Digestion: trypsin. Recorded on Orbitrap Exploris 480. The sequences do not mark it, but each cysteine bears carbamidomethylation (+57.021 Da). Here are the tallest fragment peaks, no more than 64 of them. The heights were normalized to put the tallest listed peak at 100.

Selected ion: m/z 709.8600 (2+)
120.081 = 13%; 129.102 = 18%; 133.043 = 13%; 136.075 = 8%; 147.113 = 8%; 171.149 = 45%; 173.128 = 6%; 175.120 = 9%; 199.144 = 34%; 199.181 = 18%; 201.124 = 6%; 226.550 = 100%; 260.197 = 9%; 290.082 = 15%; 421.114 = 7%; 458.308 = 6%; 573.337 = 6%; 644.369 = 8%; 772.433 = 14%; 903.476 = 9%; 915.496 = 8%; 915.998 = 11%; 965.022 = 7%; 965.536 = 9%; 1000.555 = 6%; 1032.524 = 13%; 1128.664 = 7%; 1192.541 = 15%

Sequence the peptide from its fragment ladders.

For precursor m/z 709.8600 and charge 2+: neutral mass 1417.705 Da.

We read the y series from the C-terminus, starting from water plus a proton (19.018):
y1 175.120: +156.102 = R
y? 458.308: +283.188 = a gap that this step does not resolve
y? 573.337: +115.029 = D
y? 644.369: +71.032 = A
y? 772.433: +128.064 = Q
y? 903.476: +131.043 = M
y? 1032.524: +129.048 = E
y? 1192.541: +160.017 = C(+57.02)
Delta (MH+ - last y): 226.17 = possibly L/I + L/I

Sequence with mass gaps: (226.17 Da)CEMQAD(283.188 Da)R.

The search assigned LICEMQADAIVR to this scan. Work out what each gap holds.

LI accounts for the 226.17 gap (calc. 226.168).
AIV accounts for the 283.188 gap (calc. 283.190).
Whole peptide: calculated 1417.706 Da, measured 1417.705.

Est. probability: 99%
Assigned peaks: {"immonium C(cam)": 133.043, "y1": 175.120, "a2": 199.181, "y4": 458.308, "y5": 573.337, "y6": 644.369, "y7": 772.433, "y8": 903.476, "y9": 1032.524, "y10": 1192.541}